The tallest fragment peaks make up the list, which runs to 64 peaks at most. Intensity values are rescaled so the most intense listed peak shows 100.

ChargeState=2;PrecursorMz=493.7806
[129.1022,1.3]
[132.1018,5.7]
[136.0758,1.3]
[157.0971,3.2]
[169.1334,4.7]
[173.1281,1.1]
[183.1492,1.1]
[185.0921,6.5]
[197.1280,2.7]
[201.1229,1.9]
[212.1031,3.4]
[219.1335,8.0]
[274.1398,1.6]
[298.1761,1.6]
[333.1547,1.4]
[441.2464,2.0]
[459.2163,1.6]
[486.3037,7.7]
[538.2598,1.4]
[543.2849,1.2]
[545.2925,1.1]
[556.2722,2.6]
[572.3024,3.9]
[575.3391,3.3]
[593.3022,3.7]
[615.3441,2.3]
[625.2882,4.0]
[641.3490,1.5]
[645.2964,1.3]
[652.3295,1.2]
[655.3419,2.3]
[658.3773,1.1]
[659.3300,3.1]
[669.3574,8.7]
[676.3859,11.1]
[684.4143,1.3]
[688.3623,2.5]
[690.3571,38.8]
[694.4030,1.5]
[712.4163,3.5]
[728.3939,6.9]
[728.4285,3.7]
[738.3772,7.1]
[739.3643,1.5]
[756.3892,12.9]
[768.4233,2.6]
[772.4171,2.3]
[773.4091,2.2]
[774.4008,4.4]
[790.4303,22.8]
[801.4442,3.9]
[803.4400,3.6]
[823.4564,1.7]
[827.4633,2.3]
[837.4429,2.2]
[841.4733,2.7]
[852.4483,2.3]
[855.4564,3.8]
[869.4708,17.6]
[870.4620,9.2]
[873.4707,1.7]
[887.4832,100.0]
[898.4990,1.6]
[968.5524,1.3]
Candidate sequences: {"VPNTKDLSL": "high, 99%"}
Formula: C43H75N11O15
Precursor mass error: +2.3 ppm
Intensity explained: 59%
Precursor neutral mass: 985.547 Da
Peak assignments: 132.1018 y1 | 219.1335 y2 | 575.3391 y5 | 676.3859 y6 | 790.4303 y7 | 887.4832 y8 | 197.1280 b2 | 655.3419 b6 | 768.4233 b7 | 855.4564 b8 | 201.1229 y2-H2O | 658.3773 y6-H2O | 772.4171 y7-H2O | 773.4091 y7-NH3 | 869.4708 y8-H2O | 870.4620 y8-NH3 | 837.4429 b8-H2O | 169.1334 a2 | 827.4633 a8 | 212.1031 int(PN) | 441.2464 int(PNTK) | 459.2163 int(NTKD) | 556.2722 int(PNTKD) | 669.3574 int(PNTKDL)

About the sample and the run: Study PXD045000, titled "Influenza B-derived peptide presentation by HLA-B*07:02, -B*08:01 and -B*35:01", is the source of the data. The biological source of the sample is Homo sapiens. Sample conditions: strain: C1R.B*07:02; material: B-lymphoblastoid cells; genotype: transfected with HLA-B*07:02; treatment: uninfected; extract: HLA class I peptides immunopurified with W6/32 antibody; fraction: pool 5. The peptides were analyzed without enzymatic digestion. Data were collected on Q Exactive.